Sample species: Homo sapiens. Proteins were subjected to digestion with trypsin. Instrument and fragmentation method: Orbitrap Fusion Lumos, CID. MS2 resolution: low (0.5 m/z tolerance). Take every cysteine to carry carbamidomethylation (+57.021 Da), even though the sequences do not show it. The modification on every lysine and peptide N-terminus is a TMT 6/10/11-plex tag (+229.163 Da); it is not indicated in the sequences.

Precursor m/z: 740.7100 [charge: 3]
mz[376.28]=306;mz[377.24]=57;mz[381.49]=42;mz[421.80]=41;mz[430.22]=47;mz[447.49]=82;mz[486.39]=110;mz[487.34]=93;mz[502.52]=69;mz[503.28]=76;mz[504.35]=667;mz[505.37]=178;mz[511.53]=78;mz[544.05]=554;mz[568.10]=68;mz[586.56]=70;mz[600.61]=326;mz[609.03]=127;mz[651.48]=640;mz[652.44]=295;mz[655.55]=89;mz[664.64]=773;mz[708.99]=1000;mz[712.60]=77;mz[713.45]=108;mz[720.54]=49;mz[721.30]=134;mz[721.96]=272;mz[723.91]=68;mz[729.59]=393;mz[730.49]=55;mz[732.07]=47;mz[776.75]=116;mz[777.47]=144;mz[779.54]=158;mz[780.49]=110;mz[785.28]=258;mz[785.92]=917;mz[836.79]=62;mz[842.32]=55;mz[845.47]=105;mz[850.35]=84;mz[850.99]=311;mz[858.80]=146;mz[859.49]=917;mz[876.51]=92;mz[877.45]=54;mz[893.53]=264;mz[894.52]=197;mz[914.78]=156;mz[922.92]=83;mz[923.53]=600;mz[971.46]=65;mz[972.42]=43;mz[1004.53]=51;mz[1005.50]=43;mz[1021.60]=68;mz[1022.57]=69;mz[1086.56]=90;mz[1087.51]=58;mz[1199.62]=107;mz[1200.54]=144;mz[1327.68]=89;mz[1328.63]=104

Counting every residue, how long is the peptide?
Residues: 14.

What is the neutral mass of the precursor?
M = (m/z − 1.00728) × 3 = 2219.108 Da.

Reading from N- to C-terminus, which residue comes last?
K = lysine.

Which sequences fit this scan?
HQSEMEDLQNQFQK
Conf.: 99%

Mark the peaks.
376.28: y1, 377.24: y1+i, 421.80: b5²⁺, 447.49: y5²⁺, 486.39: y2-H2O or b6²⁺, 504.35: y2, 505.37: y2+i, 511.53: y6²⁺, 544.05: b7²⁺, 568.10: y7²⁺, 600.61: b8²⁺, 651.48: y3, 652.44: y3+i, 655.55: b9-H2O²⁺, 664.64: b9²⁺, 721.30: b10²⁺, 779.54: y4, 785.28: b11²⁺, 842.32: b5, 858.80: b12²⁺, 876.51: y5-NH3, 877.45: y5-NH3+i, 893.53: y5, 922.92: b13²⁺, 971.46: b6, 972.42: b6+i, 1004.53: y6-NH3, 1021.60: y6, 1086.56: b7, 1087.51: b7+i, 1199.62: b8, 1327.68: b9